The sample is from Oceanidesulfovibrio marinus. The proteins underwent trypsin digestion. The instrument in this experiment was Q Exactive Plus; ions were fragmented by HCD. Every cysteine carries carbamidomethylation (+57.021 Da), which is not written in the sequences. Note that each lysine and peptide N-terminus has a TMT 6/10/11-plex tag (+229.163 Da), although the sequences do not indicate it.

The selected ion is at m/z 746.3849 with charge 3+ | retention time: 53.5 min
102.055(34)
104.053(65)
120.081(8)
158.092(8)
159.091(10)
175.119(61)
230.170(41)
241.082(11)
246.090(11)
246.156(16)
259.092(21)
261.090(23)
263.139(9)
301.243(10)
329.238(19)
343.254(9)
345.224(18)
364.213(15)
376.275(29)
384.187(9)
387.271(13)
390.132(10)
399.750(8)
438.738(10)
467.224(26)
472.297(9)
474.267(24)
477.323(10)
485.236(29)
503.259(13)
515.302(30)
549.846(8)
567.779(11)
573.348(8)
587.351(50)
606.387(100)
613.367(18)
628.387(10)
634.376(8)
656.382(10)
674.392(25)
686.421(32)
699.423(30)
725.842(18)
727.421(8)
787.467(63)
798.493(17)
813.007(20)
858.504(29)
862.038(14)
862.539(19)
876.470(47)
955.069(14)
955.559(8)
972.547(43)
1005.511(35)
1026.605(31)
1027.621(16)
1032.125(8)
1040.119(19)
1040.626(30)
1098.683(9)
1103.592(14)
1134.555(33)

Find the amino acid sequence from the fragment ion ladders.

Precursor m/z 746.3849 at 3+ works out to 2236.133 Da neutral mass.

y-ion series, C-terminus onward, starting at 19.018 (water plus a proton):
y1 175.119: +156.101 = R
y2 246.156: +71.037 = A
y3 345.224: +99.068 = V
y4 474.267: +129.043 = E
y5 587.351: +113.084 = L/I
y6 686.421: +99.070 = V
y7 787.467: +101.046 = T
y8 858.504: +71.037 = A
y9 972.547: +114.043 = N
y10 1103.592: +131.045 = M
The gap from the last y ion to the whole peptide (MH+) is 1133.55, which corresponds to a stretch of undetermined residues

b ions read from the N-terminal end; the starting point is a proton (1.007):
b1 343.254: +342.247 = L/I with the terminal +229.16
b2 472.297: +129.043 = E
b3 573.348: +101.051 = T
b4 674.392: +101.044 = T
b6 876.470: +202.078 = maybe A + M, or D + S, or T + T; order not shown
b7 1005.511: +129.041 = E
b8 1134.555: +129.044 = E

Sequence with mass gaps: LETT(202.078 Da)EEMNATVLEVAR. Mass does not tell L from I, so L stands for either.

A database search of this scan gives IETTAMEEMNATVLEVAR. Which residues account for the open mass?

202.078 Da is AM, whose residues add up to 202.078.
The whole peptide comes to 2236.128 Da, against 2236.133 measured.

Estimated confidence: 0.99
Identified fragments: 104.053 [immonium M], 787.467 [y7+], 175.119 [y1+], 587.351 [y5+], 876.470 [b6+], 972.547 [y9+], 230.170 [intact tag], 1005.511 [b7+], 102.055 [immonium E], 1134.555 [b8+], 686.421 [y6+], 858.504 [y8+], 674.392 [b4+], 474.267 [y4+], 261.090 [int(ME)], 259.092 [int(EE)], 345.224 [y3+], 246.156 [y2+], 1103.592 [y10+], 246.090 [int(MN)], 241.082 [int(EE-H2O)], 656.382 [b4-H2O+], 390.132 [int(MEE)], 343.254 [b1+], 472.297 [b2+], 727.421 [b5-H2O+], 573.348 [b3+], 158.092 [y1-NH3+]
Looks chimeric with: VADLAVLDLAGKPELVR (3+, m/z 746.46): 387.271 [y3+], 515.302 [b3+], 613.367 [y5+], 628.387 [b4+], 699.423 [b5+], 798.493 [b6+], 1026.605 [b8+], 1098.683 [y8+]